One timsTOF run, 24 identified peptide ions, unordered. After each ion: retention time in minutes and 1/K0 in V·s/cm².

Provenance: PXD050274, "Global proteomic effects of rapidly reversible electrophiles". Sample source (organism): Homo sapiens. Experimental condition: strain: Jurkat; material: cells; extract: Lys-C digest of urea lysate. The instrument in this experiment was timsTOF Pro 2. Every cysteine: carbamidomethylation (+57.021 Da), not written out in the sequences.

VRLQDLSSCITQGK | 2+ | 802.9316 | 29.8 min | 1.054
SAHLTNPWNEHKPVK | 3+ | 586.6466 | 19.8 min | 0.832
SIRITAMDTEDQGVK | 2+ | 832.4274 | 25.7 min | 1.062
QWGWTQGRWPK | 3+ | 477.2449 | 31.5 min | 0.801
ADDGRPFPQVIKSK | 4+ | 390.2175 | 23.3 min | 0.751
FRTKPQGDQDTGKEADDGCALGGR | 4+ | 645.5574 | 17.2 min | 0.915
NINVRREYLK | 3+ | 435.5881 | 19.6 min | 0.743
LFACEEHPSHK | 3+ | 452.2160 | 16.1 min | 0.793
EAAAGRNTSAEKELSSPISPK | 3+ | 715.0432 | 21.6 min | 0.983
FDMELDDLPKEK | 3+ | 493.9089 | 32.4 min | 0.816
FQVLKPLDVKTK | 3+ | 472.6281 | 27.7 min | 0.799
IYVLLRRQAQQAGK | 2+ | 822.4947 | 22.5 min | 1.082
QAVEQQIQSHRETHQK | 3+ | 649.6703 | 14.3 min | 0.853
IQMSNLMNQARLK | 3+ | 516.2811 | 30.6 min | 0.811
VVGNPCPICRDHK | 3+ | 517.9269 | 16.4 min | 0.762
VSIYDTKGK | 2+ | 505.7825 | 17.7 min | 0.847
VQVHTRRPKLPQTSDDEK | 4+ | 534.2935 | 16.0 min | 0.830
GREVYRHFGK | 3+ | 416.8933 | 13.8 min | 0.725
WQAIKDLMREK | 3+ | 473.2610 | 28.4 min | 0.758
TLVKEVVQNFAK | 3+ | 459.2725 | 31.8 min | 0.839
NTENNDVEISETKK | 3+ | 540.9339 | 16.4 min | 0.819
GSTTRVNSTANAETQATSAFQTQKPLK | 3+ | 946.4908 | 24.7 min | 1.153
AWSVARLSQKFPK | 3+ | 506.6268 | 28.6 min | 0.797
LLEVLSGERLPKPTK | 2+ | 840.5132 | 29.7 min | 1.128